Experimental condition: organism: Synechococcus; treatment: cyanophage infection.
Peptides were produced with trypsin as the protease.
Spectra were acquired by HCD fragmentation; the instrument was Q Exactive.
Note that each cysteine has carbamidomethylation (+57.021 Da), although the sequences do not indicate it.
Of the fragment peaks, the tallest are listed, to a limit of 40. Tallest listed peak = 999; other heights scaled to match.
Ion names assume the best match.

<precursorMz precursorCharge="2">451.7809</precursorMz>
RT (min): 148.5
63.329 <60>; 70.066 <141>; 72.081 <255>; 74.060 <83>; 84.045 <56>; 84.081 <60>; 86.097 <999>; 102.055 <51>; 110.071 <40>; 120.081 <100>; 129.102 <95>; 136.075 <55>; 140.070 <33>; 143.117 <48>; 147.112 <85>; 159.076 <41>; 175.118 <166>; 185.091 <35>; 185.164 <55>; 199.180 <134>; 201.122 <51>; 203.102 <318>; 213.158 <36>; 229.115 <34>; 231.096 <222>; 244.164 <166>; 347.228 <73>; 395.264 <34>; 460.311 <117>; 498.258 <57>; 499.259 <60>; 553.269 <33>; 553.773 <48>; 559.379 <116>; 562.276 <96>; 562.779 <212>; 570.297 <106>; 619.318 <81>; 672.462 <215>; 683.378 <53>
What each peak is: 72.081 imm(V); 74.060 a1; 84.045 imm(E-H2O); 84.081 imm(K-NH3); 86.097 imm(L/I); 102.055 imm(E); 129.102 y1-H2O; 147.112 y1; 185.164 internal LV-CO; 201.122 internal LS; 203.102 a2; 213.158 internal LV; 231.096 b2; 347.228 y3; 460.311 y4; 559.379 y5; 672.462 y6
Suggested sequence: TELVLSLK (very high)
Mods: none
Formula: C41H75N9O13
Theoretical neutral mass: 901.5484 Da
Mass error: -1.3 ppm
Measured neutral mass: 901.547 Da
Stretches of unproven order: T1-E2, S6-L7